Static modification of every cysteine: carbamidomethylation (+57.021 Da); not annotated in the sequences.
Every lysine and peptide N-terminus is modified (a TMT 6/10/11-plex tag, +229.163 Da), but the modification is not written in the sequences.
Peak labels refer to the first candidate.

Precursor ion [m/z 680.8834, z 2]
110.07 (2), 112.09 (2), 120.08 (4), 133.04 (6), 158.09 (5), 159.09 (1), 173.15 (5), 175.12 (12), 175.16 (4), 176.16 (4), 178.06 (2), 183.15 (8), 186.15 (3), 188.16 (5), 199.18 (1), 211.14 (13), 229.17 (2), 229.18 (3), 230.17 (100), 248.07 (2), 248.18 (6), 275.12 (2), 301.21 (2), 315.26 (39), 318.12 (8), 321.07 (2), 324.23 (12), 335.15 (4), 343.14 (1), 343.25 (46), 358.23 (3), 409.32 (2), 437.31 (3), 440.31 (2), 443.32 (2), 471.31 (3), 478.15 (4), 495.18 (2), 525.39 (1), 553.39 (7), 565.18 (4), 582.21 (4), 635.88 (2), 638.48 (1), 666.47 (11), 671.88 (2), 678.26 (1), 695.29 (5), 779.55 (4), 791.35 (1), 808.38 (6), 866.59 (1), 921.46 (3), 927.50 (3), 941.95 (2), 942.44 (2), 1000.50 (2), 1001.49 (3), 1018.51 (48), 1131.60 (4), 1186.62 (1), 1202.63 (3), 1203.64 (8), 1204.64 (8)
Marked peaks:
- 112.09: Imm-R-NH3
- 133.04: Imm-C(cam)
- 158.09: y1-NH3
- 175.12: y1
- 183.15: PL-CO internal
- 211.14: PL internal
- 230.17: intact tag
- 248.07: SC internal
- 315.26: a1
- 318.12: y2-NH3
- 321.07: CC internal
- 324.23: PLL internal
- 335.15: y2
- 343.25: b1
- 437.31: PLLL internal
- 440.31: b2
- 478.15: y3-NH3
- 495.18: y3
- 525.39: a3
- 553.39: b3
- 565.18: y4-NH3
- 582.21: y4
- 638.48: a4
- 666.47: b4
- 671.88: precursor-H2O^2
- 678.26: y5-NH3
- 695.29: y5
- 779.55: b5
- 791.35: y6-NH3
- 808.38: y6
- 866.59: b6
- 921.46: y7
- 1000.50: y8-H2O
- 1001.49: y8-NH3
- 1018.51: y8
Rank 1: LPLLLSCCR
Estimated confidence: confident
Mods: only the fixed ones
Monoisotopic mass: 1359.7570 Da
Precursor mass error: -3.5 ppm
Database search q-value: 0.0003
From protein: Integrator complex subunit 1 (Ints1, Q6P4S8)
Position in protein: 1767-1775
Measured neutral mass: 1359.752 Da
Residues the ladder does not order: none

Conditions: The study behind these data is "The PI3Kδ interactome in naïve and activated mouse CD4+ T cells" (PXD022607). Organism: Mus musculus. Recorded for this sample: material: CD4+ T cell blasts; extract: streptavidin affinity purification; mixed: p110δ-AviTag vs control pull-down, unstimulated vs TCR-stimulated. Proteins were subjected to digestion with trypsin. MS2 spectra: HCD, acquired on Q Exactive Plus.